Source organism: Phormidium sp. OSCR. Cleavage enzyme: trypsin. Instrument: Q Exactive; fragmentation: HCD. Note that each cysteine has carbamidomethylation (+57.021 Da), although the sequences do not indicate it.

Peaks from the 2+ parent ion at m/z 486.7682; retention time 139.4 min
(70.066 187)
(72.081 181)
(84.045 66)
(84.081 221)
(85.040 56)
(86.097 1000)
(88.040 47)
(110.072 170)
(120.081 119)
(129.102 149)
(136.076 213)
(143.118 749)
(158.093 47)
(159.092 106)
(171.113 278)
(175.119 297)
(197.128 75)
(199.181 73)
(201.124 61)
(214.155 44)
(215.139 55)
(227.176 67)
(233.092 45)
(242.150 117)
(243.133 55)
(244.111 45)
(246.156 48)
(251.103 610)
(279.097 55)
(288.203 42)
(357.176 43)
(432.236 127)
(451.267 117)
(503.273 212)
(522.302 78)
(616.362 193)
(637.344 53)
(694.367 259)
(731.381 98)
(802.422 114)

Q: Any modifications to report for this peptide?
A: Modifications to report: none.

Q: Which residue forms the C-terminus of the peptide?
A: Arginine, i.e. R.

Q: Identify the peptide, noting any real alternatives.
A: GLADLAWAR (99%)

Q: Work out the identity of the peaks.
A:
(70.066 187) ?
(72.081 181) ?
(84.045 66) ?
(84.081 221) ?
(85.040 56) ?
(86.097 1000) imm(L/I)
(88.040 47) imm(D)
(110.072 170) ?
(120.081 119) ?
(129.102 149) ?
(136.076 213) ?
(143.118 749) a2+
(158.093 47) y1-NH3+
(159.092 106) imm(W)
(171.113 278) b2+
(175.119 297) y1+
(197.128 75) ?
(199.181 73) ?
(201.124 61) ?
(214.155 44) a3+
(215.139 55) ?
(227.176 67) ?
(233.092 45) ?
(242.150 117) b3+
(243.133 55) ?
(244.111 45) ?
(246.156 48) y2+
(251.103 610) ?
(279.097 55) ?
(288.203 42) ?
(357.176 43) b4+
(432.236 127) y3+
(451.267 117) ?
(503.273 212) y4+
(522.302 78) ?
(616.362 193) y5+
(637.344 53) ?
(694.367 259) ?
(731.381 98) y6+
(802.422 114) y7+

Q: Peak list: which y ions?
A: y1, y2, y3, y4, y5, y6 and y7.